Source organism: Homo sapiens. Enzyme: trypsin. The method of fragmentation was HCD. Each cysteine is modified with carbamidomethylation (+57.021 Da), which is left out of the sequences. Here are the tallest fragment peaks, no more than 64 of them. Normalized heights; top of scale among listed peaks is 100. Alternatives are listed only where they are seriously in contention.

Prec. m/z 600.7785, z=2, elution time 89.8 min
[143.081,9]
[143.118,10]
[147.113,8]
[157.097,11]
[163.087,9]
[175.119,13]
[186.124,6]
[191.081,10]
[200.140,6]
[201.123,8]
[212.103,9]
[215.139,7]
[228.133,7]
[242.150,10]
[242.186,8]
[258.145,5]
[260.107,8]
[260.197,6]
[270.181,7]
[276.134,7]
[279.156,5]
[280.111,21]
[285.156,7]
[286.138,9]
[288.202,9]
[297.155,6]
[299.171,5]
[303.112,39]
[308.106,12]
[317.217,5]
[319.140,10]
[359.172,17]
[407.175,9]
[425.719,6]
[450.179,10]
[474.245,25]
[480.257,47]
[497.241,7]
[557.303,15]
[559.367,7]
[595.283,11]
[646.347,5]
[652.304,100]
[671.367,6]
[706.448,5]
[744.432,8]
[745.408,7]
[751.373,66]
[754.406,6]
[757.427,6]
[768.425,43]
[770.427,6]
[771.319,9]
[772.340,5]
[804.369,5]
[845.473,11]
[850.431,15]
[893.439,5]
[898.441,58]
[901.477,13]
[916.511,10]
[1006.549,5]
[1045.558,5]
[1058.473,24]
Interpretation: (carb)-VCFVGDGFTR
Certainty: 99%
Formula: C52H77N15O16S | Error: +2.6 ppm | Bond coverage: 7 of 9 | Order taken from the database: G7-T9
Explained peaks: 175.119 -> y(1) | 480.257 -> y(4) | 595.283 -> y(5) | 652.304 -> y(6) | 751.373 -> y(7) | 898.441 -> y(8) | 1058.473 -> y(9) | 143.081 -> b(1) | 303.112 -> b(2) | 450.179 -> b(3) | 157.097 -> internal VG | 280.111 -> internal CF-CO | 308.106 -> internal CF | 407.175 -> internal CFV